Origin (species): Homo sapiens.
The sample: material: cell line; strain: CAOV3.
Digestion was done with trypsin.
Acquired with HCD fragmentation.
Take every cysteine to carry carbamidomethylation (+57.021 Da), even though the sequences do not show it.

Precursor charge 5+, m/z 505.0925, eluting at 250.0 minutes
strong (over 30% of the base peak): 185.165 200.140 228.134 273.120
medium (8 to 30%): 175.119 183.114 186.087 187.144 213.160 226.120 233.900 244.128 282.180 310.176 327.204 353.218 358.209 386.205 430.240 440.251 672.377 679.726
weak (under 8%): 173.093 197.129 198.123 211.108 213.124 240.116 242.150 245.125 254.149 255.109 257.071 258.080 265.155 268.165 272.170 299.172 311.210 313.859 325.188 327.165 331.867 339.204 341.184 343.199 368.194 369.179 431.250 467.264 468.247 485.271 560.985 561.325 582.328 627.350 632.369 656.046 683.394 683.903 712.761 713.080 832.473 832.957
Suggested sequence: SANLVAATLGAILNRLRDNKGTPR
Match probability: 90%
Lower-ranked matches: n/a
Elemental formula: C107H189N37O33; Intensity explained: 37%; Bonds covered: 10 of 23; Protein match: Hexokinase-1 (HK1, P19367); Position in protein: 382-405; Observed mass: 2520.426 Da
What each peak is:
273.120 b3
327.204 int. NLV
386.205 b4
672.377 y6
358.209 a4
226.120 int. AAT-18
244.128 int. AAT
175.119 y1
430.240 y4
679.726 y19^3
242.150 int. VAA
632.369 y17^3
656.046 y18^3
299.172 int. ANL
245.125 a3
832.473 y15-17^2
467.264 b5-18
272.170 y2
368.194 b4-18
255.109 b3-18
343.199 int. VAAT
468.247 b5-17
485.271 b5
369.179 b4-17
560.985 y15^3
712.761 y20^3
627.350 b7